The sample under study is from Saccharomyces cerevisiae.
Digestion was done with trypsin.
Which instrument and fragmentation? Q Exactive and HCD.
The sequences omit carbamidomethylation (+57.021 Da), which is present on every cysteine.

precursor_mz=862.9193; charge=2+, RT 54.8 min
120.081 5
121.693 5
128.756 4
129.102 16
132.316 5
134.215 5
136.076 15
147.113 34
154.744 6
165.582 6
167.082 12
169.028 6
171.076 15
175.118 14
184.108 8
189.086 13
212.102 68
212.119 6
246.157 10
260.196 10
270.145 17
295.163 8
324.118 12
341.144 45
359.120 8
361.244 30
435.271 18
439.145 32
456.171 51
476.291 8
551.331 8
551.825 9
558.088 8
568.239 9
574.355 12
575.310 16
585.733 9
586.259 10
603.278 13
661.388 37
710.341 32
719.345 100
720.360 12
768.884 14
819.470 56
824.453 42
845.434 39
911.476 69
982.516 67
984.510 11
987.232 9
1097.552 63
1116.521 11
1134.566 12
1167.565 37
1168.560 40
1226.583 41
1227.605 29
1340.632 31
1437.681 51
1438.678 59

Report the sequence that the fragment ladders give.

Precursor neutral mass is 1723.824 Da (m/z 862.9193, charge state 2+).

Beginning at water plus a proton (19.018), read the y ions from the C-terminus:
y1 147.113: +128.095 = K
y2 260.196: +113.083 = L/I
y3 361.244: +101.048 = T
y5 574.355: +213.111 = maybe G + R, or N + V; order not shown
y6 661.388: +87.033 = S
y7 824.453: +163.065 = Y
y8 911.476: +87.023 = S
y9 982.516: +71.040 = A
y10 1097.552: +115.036 = D
y11 1226.583: +129.031 = E
y12 1340.632: +114.049 = N
y13 1437.681: +97.049 = P
Spacing between the final y ion and MH+: 287.15 = maybe M + R; order not shown

From these steps alone: [287.15 Da]PNEDASYS[213.111 Da]TLK. Mass does not tell L from I, so L stands for either.

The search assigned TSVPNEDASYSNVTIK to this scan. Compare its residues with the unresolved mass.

The gap of 287.15 is TSV, calculated 287.148.
The gap of 213.111 is NV, calculated 213.111.
The whole peptide comes to 1723.826 Da, against 1723.824 measured.

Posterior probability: 0.99
Labelled peaks:
* 147.113 = y(1)
* 260.196 = y(2)
* 361.244 = y(3)
* 574.355 = y(5)
* 661.388 = y(6)
* 824.453 = y(7)
* 911.476 = y(8)
* 982.516 = y(9)
* 1097.552 = y(10)
* 1226.583 = y(11)
* 1340.632 = y(12)
* 1437.681 = y(13)
* 719.345 = y(13)++
* 768.884 = y(14)++
* 189.086 = b(2)
* 129.102 = y(1)-H2O
* 710.341 = y(13)-H2O++
* 171.076 = b(2)-H2O
* 270.145 = b(3)-H2O
* 184.108 = internal PN-CO
* 212.102 = internal PN
* 341.144 = internal PNE
* 359.120 = internal NED
* 456.171 = internal PNED
* 136.076 = Y immonium
* 1438.678 = y(13) 13C